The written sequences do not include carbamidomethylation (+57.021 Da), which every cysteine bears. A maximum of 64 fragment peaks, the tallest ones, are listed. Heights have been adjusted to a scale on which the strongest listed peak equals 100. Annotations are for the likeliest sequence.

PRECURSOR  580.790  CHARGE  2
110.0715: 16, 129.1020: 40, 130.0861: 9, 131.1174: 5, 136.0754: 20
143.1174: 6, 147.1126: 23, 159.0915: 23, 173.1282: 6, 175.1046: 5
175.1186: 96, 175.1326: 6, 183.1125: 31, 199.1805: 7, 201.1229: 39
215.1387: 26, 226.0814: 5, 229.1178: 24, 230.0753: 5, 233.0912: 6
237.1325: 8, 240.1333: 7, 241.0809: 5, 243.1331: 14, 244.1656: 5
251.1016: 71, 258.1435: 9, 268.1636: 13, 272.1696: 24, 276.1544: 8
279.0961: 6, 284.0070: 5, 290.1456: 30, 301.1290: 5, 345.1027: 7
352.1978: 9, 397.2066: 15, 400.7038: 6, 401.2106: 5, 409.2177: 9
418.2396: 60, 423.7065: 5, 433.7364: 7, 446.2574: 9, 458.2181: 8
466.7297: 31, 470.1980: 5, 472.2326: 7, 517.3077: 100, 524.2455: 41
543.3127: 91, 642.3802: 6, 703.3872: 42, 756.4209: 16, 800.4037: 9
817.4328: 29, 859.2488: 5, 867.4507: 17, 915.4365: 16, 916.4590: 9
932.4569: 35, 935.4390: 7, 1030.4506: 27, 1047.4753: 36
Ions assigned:
  175.1186 y1 +R
  290.1456 y2 +D
  418.2396 y3 +K
  517.3077 y4 +V
  703.3872 y5 +W
  352.1978 y5^2
  817.4328 y6 +N
  409.2177 y6^2
  932.4569 y7 +D
  466.7297 y7^2
  1047.4753 y8 +D
  524.2455 y8^2
  229.1178 b2 +ID
  401.2106 y3-NH3
  800.4037 y6-NH3
  400.7038 y6-NH3^2
  915.4365 y7-NH3
  458.2181 y7-NH3^2
  1030.4506 y8-NH3
  201.1229 a2
  230.0753 internal-DN
  301.1290 internal-NW
  345.1027 internal-DDN
  159.0915 W immonium
Best candidate: IDDNWVKDR (high, 99%)
Mods: none
Calculated monoisotopic mass: 1159.5622 Da
Intensity explained: 54%
Backbone bonds with an ion: 8 of 8
Protein: 45 kDa calcium-binding protein (SDF4, Q9BRK5)
Location: 274-282
Species: Homo sapiens
Observed mass: 1159.565 Da
Order taken from the database: none

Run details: The sample was prepared from Homo sapiens. Note that fragmentation was by HCD.